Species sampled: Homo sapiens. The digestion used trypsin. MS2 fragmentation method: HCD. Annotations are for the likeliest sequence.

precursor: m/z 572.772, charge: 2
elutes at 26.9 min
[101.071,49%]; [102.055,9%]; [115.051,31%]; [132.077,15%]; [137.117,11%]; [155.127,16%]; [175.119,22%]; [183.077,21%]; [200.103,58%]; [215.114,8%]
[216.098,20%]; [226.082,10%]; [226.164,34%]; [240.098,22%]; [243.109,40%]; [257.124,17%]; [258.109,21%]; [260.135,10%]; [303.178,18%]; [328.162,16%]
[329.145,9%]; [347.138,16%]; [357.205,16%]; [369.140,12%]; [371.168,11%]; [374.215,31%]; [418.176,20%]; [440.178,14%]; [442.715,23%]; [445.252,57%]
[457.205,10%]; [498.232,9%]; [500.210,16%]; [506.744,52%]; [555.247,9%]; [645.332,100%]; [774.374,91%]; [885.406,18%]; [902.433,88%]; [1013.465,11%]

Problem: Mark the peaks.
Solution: 101.071 imm. Q | 102.055 imm. E | 115.051 b1 | 175.119 y1 | 200.103 int(AQ) | 215.114 a2 | 226.082 b2-17 | 240.098 int(QE-18) | 243.109 b2 | 257.124 int(QQ) | 258.109 int(QE) | 303.178 y2 | 329.145 int(QEA) | 371.168 b3 | 374.215 y3 | 442.715 y8-18^2 | 445.252 y4 | 457.205 int(QQEA) | 500.210 b4 | 506.744 y9-18^2 | 645.332 y6 | 774.374 y7 | 885.406 y8-17 | 902.433 y8 | 1013.465 y9-17

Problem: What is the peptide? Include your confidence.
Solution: (carb)-AQQEAEAAQR
P(correct): 99%
Alternative assignments: none close

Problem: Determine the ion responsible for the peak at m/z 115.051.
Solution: The peak at m/z 115.051 comes from b1, that is, the first residue (A), charge 1+.

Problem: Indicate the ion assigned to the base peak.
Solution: The peak at m/z 645.332 is y6: the last 6 residues (AEAAQR), charge 1+.

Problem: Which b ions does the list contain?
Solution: b1, b2, b3 and b4.